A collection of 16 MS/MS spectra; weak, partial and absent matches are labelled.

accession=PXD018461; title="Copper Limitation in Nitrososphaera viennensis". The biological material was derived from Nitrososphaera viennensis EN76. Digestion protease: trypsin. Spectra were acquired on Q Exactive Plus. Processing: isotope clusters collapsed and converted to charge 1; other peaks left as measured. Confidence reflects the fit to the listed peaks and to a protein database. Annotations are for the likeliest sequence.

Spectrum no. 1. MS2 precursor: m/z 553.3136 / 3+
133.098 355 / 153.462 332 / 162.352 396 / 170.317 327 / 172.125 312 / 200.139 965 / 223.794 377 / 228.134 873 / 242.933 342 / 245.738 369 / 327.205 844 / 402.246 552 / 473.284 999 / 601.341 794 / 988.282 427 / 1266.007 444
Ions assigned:
* 473.284 = y_5
* 200.139 = a_2
* 228.134 = b_2
* 327.205 = b_3
* 601.341 = y_6
* 402.246 = y_4
Putative peptide: NLVLIFDEIQAGLGR
Posterior probability: 0.90
Next best: none
Monoisotopic mass: 1656.9199 Da
Matched intensity: 58%
Bonds covered: 5 of 14
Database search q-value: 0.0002

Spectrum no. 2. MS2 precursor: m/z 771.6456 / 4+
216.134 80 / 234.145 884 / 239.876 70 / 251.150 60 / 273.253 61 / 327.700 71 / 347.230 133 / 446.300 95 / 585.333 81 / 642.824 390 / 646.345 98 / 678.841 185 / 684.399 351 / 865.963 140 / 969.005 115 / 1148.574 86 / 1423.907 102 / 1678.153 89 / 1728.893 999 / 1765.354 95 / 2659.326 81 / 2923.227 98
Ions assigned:
* 1728.893 = y_15
* 234.145 = y_2
* 642.824 = b_11++
* 684.399 = b_6
* 347.230 = y_3
* 969.005 = y_17++
* 646.345 = y_17+++
* 446.300 = y_4
* 585.333 = b_5
* 216.134 = y_2-H2O
Putative peptide: RIDTVVM[+15.9949]STQHAPDIGMNQLREEVISK
Posterior probability: 0.90
Next best: none
Monoisotopic mass: 3082.5540 Da
Matched intensity: 74%
Bonds covered: 8 of 26
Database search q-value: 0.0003

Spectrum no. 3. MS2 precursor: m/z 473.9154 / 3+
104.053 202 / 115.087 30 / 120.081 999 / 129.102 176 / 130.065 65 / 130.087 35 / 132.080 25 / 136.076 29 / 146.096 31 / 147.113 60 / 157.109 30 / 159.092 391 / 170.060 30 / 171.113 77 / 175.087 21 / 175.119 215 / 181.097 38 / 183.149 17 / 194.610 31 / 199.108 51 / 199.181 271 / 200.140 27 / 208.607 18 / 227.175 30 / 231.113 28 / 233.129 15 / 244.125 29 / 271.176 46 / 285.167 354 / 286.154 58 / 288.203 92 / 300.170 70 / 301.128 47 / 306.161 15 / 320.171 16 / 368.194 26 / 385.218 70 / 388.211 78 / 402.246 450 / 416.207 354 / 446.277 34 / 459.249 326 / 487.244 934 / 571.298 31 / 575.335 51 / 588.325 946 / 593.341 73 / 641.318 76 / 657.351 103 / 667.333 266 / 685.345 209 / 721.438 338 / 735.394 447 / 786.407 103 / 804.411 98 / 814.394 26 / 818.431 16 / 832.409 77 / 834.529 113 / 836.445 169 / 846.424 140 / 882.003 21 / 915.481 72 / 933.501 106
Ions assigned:
* 120.081 = F immonium
* 588.325 = y_4
* 487.244 = b_4
* 402.246 = y_3
* 735.394 = y_5
* 159.092 = W immonium
* 416.207 = b_3
* 285.167 = b_2
* 459.249 = a_4
* 667.333 = b_6-H2O
* 175.119 = y_1
* 685.345 = b_6
* 104.053 = M immonium
* 836.445 = y_6
* 933.501 = y_7
* 657.351 = a_6
* 288.203 = y_2
* 388.211 = a_3
* 832.409 = b_7
* 171.113 = internal PT-CO
* 915.481 = y_7-H2O
* 385.218 = y_3-NH3
* 286.154 = y_4-NH3++
* 199.108 = internal PT
* 301.128 = internal WN
* 271.176 = y_2-NH3
* 181.097 = internal PT-H2O
* 571.298 = y_4-NH3
* 157.109 = y_1-H2O
* 244.125 = b_4++
* 208.607 = b_3++
* 818.431 = y_6-H2O
Putative peptide: RQMAPTFWNIR
Posterior probability: 0.99
Next best: none
Monoisotopic mass: 1418.7241 Da
Matched intensity: 77%
Bonds covered: 9 of 10
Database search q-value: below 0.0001

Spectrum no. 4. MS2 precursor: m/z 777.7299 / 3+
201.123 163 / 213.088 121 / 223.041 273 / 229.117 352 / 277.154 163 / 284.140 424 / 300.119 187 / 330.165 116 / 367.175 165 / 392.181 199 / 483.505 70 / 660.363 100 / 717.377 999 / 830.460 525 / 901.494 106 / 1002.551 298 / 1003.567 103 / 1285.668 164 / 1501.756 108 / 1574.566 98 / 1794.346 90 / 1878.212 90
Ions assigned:
* 717.377 = y_7
* 830.460 = y_8
* 284.140 = internal PW
* 229.117 = b_2
* 1002.551 = y_10
* 392.181 = b_3
* 300.119 = internal SPD
* 1285.668 = y_12
* 201.123 = a_2
* 277.154 = internal YL
* 213.088 = internal PD
* 330.165 = internal LES
* 901.494 = y_9
* 660.363 = y_6
Putative peptide: EVYLESPDIPWTAIGGLDEVK
Posterior probability: 0.90
Next best: none
Monoisotopic mass: 2330.1682 Da
Matched intensity: 80%
Bonds covered: 8 of 20
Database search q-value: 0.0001

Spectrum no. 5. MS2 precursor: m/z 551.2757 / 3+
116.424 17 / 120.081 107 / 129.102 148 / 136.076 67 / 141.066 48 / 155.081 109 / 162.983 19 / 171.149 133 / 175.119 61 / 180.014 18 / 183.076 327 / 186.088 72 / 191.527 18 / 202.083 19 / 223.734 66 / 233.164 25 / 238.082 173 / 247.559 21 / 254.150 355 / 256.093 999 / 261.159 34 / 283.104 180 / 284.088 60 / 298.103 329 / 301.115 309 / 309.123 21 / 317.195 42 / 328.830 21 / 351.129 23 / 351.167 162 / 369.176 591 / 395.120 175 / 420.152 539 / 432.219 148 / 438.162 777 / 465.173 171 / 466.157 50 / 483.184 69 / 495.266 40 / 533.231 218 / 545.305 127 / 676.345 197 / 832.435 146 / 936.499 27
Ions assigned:
* 676.345 = y_6
* 432.219 = y_4
* 832.435 = y_8
* 171.149 = a_2
* 545.305 = y_5
* 136.076 = Y immonium
* 175.119 = y_1
* 317.195 = y_3
Putative peptide: VVDAYNSAGVMIDAAR
Posterior probability: 0.90
Next best: none
Monoisotopic mass: 1650.8036 Da
Matched intensity: 13%
Bonds covered: 6 of 15
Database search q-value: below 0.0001

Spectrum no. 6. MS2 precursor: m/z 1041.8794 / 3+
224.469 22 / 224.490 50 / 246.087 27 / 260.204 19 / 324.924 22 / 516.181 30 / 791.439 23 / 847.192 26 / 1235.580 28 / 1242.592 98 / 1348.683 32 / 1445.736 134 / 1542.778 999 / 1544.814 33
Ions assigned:
* 1542.778 = y_13
* 1445.736 = y_12
* 1242.592 = b_12
* 1348.683 = y_11
* 1235.580 = y_10
* 791.439 = y_6
Putative peptide: LLGPMTVMNNNGILLPPIAEEDEVQFLR
Posterior probability: 0.60
Next best: none

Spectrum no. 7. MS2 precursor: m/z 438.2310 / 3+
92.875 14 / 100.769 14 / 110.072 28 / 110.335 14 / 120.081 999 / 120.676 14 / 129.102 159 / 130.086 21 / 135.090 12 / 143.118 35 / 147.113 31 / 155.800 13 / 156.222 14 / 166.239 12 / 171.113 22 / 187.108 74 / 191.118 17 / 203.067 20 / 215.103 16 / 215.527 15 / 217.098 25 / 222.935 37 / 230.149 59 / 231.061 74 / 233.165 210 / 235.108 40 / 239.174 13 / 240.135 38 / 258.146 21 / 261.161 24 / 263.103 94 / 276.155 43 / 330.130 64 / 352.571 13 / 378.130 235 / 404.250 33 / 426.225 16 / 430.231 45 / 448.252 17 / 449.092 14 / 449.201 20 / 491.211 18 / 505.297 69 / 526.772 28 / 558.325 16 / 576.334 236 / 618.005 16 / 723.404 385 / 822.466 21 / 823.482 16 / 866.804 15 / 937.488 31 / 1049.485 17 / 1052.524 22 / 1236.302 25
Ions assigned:
* 120.081 = F immonium
* 723.404 = y_6
* 576.334 = y_5
* 378.130 = internal FDD
* 233.165 = a_2
* 129.102 = y_1-H2O
* 263.103 = internal FD
* 231.061 = internal DD
* 187.108 = internal DV-CO
* 505.297 = y_4
* 330.130 = internal DDV
* 230.149 = internal TK
* 430.231 = internal ATKE
* 276.155 = y_2
* 235.108 = internal FD-CO
* 404.250 = y_3
* 147.113 = y_1
* 937.488 = y_8
* 526.772 = y_9++
* 261.161 = b_2
* 1052.524 = y_9
* 130.086 = y_1-NH3
* 258.146 = y_2-H2O
* 822.466 = y_7
* 203.067 = internal DD-CO
* 491.211 = b_4
* 448.252 = internal FATK
* 215.103 = internal DV
* 558.325 = y_5-H2O
Putative peptide: IFDDVFATKEK
Posterior probability: 0.99
Next best: none
Monoisotopic mass: 1311.6711 Da
Matched intensity: 86%
Bonds covered: 9 of 10
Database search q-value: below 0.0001

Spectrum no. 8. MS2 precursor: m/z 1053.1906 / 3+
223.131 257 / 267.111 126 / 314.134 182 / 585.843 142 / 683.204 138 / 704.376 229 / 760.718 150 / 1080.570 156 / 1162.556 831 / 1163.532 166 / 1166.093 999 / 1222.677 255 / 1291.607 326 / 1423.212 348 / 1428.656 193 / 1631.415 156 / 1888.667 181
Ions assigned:
* 1162.556 = y_12
* 1291.607 = y_13
* 704.376 = internal PHEQIV
* 1428.656 = y_14
* 314.134 = internal PDT
Putative peptide: SLNPDTSLPHEQIVVVHEGPTGSASDMLAR
Posterior probability: 0.60
Next best: none

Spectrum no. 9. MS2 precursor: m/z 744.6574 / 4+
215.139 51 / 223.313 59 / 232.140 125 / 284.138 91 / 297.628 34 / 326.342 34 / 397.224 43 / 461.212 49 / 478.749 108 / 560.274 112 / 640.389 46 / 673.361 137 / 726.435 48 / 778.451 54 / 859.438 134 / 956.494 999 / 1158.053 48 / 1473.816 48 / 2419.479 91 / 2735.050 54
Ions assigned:
* 956.494 = y_8
* 673.361 = y_6
* 859.438 = y_7
* 232.140 = y_2
* 560.274 = y_5
* 478.749 = y_8++
* 284.138 = internal PW
* 778.451 = b_14++
* 215.139 = internal IT
* 461.212 = y_4
* 726.435 = b_6
* 397.224 = internal LPW
Putative peptide: KLEEILKTESAVITSYTLPWLVNDGR
Posterior probability: 0.90
Next best: none
Monoisotopic mass: 2974.6015 Da
Matched intensity: 82%
Bonds covered: 8 of 25
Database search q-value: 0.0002

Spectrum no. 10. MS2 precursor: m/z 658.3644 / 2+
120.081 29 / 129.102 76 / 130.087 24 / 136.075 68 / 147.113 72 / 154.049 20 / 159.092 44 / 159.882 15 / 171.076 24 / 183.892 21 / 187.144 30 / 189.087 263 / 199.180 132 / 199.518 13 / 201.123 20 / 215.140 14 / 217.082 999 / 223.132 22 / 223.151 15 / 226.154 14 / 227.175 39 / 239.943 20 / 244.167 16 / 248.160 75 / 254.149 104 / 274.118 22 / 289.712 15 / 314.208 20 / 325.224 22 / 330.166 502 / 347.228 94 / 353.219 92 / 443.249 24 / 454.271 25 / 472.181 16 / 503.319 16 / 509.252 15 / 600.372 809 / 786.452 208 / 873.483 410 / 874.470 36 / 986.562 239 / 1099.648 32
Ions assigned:
* 217.082 = b_2
* 600.372 = y_6
* 330.166 = b_3
* 873.483 = y_8
* 189.087 = a_2
* 986.562 = y_9
* 786.452 = y_7
* 199.180 = internal LL-CO
* 254.149 = internal PGV
* 347.228 = y_3
* 353.219 = internal PGVV
* 129.102 = y_1-H2O
* 248.160 = y_2
* 147.113 = y_1
* 159.092 = W immonium
* 227.175 = internal LL
* 1099.648 = y_10
* 443.249 = b_4
* 130.087 = y_1-NH3
* 274.118 = internal SW
* 201.123 = internal LS
* 314.208 = internal LLS
* 503.319 = y_5
Putative peptide: SELLSWPGVVTK
Posterior probability: 0.99
Next best: none
Monoisotopic mass: 1314.7184 Da
Matched intensity: 91%
Bonds covered: 9 of 11
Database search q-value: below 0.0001

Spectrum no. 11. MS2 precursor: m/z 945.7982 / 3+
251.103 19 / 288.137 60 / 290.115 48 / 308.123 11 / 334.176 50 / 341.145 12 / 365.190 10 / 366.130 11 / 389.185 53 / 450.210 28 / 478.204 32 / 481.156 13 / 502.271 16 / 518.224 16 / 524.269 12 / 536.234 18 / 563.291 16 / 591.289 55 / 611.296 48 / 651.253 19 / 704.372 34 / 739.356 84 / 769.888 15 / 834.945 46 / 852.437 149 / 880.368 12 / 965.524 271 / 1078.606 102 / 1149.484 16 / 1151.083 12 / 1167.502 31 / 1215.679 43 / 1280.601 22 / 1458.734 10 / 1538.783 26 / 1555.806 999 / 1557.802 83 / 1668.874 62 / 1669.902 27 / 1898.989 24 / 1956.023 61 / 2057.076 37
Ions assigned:
* 1555.806 = y_13
* 965.524 = y_8
* 852.437 = y_7
* 1078.606 = y_9
* 739.356 = y_6
* 1668.874 = y_14
* 1956.023 = y_17
* 288.137 = internal GMV
* 591.289 = internal PENHL
* 389.185 = internal TGMV
* 334.176 = b_3
* 611.296 = y_5
* 290.115 = internal TGM
* 834.945 = y_14++
* 1215.679 = y_10
* 2057.076 = y_18
* 704.372 = internal PENHLL
* 478.204 = internal PENH
* 1167.502 = b_11
* 1538.783 = y_13-NH3
* 1898.989 = y_16
* 1280.601 = b_12
* 651.253 = b_6
* 251.103 = internal YS
* 536.234 = b_5
* 1149.484 = b_11-H2O
* 518.224 = b_5-H2O
* 769.888 = y_13-NH3++
* 481.156 = internal YSDD
* 880.368 = b_8
* 524.269 = y_4
* 341.145 = internal PEN
* 366.130 = internal YSD
* 308.123 = internal GYS
* 365.190 = internal NHL
* 1458.734 = y_12
Putative peptide: LGYSDDQTGMVIPENHLLIQSMAFR
Posterior probability: 0.99
Next best: none
Monoisotopic mass: 2834.3731 Da
Matched intensity: 93%
Bonds covered: 16 of 24
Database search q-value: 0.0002

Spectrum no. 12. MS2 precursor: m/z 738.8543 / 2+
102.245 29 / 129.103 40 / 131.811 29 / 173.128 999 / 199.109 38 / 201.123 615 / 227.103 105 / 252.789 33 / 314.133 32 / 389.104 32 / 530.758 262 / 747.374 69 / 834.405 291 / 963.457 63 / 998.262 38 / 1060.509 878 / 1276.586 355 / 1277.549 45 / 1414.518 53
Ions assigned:
* 173.128 = a_2
* 1060.509 = y_9
* 201.123 = b_2
* 1276.586 = y_11
* 530.758 = y_9++
* 227.103 = internal PE
* 963.457 = y_8
* 199.109 = internal PE-CO
* 314.133 = internal TDP
Putative peptide: TVTDPESGEIIC[+57.0215]R
Posterior probability: 0.90
Next best: none
Monoisotopic mass: 1475.6926 Da
Matched intensity: 84%
Bonds covered: 3 of 12
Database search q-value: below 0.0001

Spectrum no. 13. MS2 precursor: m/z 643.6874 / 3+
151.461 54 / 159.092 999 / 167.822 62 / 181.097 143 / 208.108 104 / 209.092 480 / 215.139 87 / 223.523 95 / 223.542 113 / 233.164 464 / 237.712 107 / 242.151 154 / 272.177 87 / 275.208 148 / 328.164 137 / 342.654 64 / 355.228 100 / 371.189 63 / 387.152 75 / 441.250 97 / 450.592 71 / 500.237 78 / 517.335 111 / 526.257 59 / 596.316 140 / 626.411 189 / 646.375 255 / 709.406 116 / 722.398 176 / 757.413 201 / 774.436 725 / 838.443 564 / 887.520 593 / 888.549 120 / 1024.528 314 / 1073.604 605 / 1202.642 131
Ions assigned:
* 159.092 = W immonium
* 774.436 = y_6
* 1073.604 = y_8
* 887.520 = y_7
* 838.443 = b_8-H2O
* 209.092 = b_2-NH3
* 1024.528 = b_9-H2O
* 646.375 = y_5
* 757.413 = y_6-NH3
* 722.398 = y_12++
* 242.151 = internal IQ
* 275.208 = y_2
* 596.316 = b_6-H2O
* 1202.642 = y_9
* 709.406 = b_7-H2O
* 517.335 = y_4
* 208.108 = b_2-H2O
* 500.237 = internal IQEE
* 387.152 = internal QEE
Putative peptide: QPFLGALEWIQEEIKK
Posterior probability: 0.99
Next best: none
Monoisotopic mass: 1928.0407 Da
Matched intensity: 74%
Bonds covered: 8 of 15
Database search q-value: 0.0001

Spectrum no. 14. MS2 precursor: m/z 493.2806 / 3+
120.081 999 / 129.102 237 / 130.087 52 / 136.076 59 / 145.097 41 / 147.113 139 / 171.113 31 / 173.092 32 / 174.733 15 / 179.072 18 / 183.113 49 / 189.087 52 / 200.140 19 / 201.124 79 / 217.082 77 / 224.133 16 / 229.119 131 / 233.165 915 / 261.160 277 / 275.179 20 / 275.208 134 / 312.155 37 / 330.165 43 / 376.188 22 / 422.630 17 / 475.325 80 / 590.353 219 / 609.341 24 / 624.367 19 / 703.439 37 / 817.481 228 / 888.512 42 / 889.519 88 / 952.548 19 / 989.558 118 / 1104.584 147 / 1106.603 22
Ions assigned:
* 120.081 = F immonium
* 233.165 = a_2
* 261.160 = b_2
* 129.102 = y_1-H2O
* 817.481 = y_7
* 590.353 = y_5
* 1104.584 = y_10
* 147.113 = y_1
* 275.208 = y_2
* 229.119 = internal LD
* 989.558 = y_9
* 475.325 = y_4
* 201.124 = internal SI
* 217.082 = internal DT
* 130.087 = y_1-NH3
* 189.087 = internal DT-CO
* 183.113 = internal SI-H2O
* 330.165 = internal LDT
* 888.512 = y_8
* 145.097 = internal TA-CO
* 312.155 = internal LDT-H2O
* 703.439 = y_6
* 173.092 = internal TA
* 609.341 = y_11++
* 376.188 = internal FLD
Putative peptide: IFLDTANLDSIKK
Posterior probability: 0.99
Next best: none
Monoisotopic mass: 1476.8188 Da
Matched intensity: 93%
Bonds covered: 10 of 12
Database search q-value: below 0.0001

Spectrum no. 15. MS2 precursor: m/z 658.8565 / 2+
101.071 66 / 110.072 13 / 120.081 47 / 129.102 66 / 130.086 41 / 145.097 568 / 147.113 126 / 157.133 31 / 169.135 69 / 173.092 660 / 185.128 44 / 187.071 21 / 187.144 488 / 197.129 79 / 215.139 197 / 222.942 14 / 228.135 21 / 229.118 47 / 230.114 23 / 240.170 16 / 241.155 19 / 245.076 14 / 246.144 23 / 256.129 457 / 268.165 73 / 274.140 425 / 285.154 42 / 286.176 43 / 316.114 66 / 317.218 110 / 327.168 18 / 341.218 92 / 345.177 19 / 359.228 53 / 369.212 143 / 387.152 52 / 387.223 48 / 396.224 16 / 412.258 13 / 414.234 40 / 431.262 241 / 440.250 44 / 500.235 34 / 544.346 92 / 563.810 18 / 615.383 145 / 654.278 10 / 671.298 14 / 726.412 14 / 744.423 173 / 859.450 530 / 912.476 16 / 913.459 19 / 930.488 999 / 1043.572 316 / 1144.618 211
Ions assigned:
* 930.488 = y_9
* 173.092 = b_2
* 145.097 = a_2
* 859.450 = y_8
* 187.144 = internal TL-CO
* 256.129 = b_3-H2O
* 274.140 = b_3
* 1043.572 = y_10
* 431.262 = y_4
* 1144.618 = y_11
* 215.139 = internal TL
* 744.423 = y_7
* 615.383 = y_6
* 369.212 = b_4-H2O
* 147.113 = y_1
* 317.218 = y_3
* 544.346 = y_5
* 197.129 = internal TL-H2O
* 268.165 = internal ATL-H2O
* 316.114 = internal ADE
* 129.102 = y_1-H2O
* 359.228 = a_4
* 387.152 = internal ADEA
* 387.223 = b_4
* 185.128 = internal LA
* 440.250 = b_5-H2O
* 286.176 = internal ATL
* 285.154 = internal ING
* 130.086 = y_1-NH3
* 414.234 = y_4-NH3
* 157.133 = internal LA-CO
* 246.144 = a_3
* 228.135 = internal IN
* 187.071 = internal AD
* 913.459 = y_9-NH3
* 563.810 = y_11-H2O++
* 912.476 = y_9-H2O
* 245.076 = internal DE
* 726.412 = y_7-H2O
Putative peptide: TATLADEAINGLK
Posterior probability: 0.99
Next best: none
Monoisotopic mass: 1315.6983 Da
Matched intensity: 93%
Bonds covered: 10 of 12
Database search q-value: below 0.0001

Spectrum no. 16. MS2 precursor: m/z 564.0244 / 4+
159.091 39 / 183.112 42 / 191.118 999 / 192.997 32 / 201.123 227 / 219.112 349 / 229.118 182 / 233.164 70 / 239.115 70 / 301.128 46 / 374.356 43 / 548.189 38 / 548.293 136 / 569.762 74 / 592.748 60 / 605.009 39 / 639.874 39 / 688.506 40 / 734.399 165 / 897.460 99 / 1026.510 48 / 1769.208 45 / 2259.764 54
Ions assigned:
* 191.118 = a_2
* 219.112 = b_2
* 201.123 = internal LD-CO
* 229.118 = internal LD
* 734.399 = y_6
* 548.293 = y_4
* 897.460 = y_7
* 569.762 = y_9-NH3++
* 239.115 = internal HT
* 1026.510 = y_8
* 301.128 = internal YH
Putative peptide: AFLDIYHTHEEYSVNMRK
Posterior probability: 0.90
Next best: none
Monoisotopic mass: 2252.0684 Da
Matched intensity: 82%
Bonds covered: 5 of 17
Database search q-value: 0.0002